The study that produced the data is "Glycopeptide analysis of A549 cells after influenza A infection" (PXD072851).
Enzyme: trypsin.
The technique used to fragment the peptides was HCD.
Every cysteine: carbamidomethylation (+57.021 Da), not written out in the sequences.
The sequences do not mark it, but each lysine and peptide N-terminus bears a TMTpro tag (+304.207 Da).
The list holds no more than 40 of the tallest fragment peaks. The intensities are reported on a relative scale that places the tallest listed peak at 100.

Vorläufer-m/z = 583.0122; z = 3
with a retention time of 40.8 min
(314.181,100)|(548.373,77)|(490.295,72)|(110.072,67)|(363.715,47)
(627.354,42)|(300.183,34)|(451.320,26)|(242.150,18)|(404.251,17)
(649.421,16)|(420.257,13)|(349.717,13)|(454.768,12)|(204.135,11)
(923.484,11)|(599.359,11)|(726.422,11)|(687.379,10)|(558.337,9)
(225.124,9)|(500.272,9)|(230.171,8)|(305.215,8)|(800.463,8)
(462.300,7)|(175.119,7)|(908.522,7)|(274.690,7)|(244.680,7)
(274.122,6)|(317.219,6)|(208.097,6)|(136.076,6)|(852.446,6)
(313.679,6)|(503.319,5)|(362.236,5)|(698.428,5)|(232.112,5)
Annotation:
451.320 y1 +K
548.373 y2 +P
274.690 y2^2
649.421 y3 +T
908.522 y5 +CV
454.768 y5^2
362.236 b1 +G
490.295 b2 +Q
627.354 b3 +H
314.181 b3^2
726.422 b4 +V
363.715 b4^2
420.257 b5^2 +I
500.272 b6^2 +C
462.300 a2
599.359 a3
698.428 a4
274.122 IC internal
110.072 immonium H
305.215 whole tag
Candidate: GQHVICVTPK - high, 99%
Chemical formula: C65[13C]14H133N17[15N]4O20S; Mass error: +2.3 ppm; Bonds covered: 9 of 9; Protein match: Histone acetyltransferase KAT8 (KAT8, Q9H7Z6); Observed mass: 1746.015 Da